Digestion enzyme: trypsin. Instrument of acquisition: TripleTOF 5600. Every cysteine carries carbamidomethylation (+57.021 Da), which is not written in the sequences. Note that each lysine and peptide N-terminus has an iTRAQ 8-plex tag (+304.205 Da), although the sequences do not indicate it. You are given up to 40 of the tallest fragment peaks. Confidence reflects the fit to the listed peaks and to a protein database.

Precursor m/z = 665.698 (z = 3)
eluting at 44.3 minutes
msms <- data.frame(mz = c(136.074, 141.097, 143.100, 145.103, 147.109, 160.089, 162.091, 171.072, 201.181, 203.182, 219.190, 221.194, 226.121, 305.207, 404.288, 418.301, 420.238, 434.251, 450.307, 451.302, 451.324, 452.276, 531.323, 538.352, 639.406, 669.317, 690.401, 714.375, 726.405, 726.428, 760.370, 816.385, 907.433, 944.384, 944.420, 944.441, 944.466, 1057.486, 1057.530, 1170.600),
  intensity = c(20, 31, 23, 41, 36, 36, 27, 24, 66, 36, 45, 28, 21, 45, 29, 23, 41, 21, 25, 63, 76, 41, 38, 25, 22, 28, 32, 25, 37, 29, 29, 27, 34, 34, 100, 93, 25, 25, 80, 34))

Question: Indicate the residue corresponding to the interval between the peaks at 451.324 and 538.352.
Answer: Subtraction gives 87.028, which matches the residue mass of serine (S) (87.032).

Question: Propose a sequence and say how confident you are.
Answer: FFDDDLLVSTSK 99%

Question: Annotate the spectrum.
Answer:
y1 451.32
b1 452.28
y2 538.35
y3 639.41
b3 714.38
y4 726.43
b5 944.42
b6 1057.53
b7 1170.60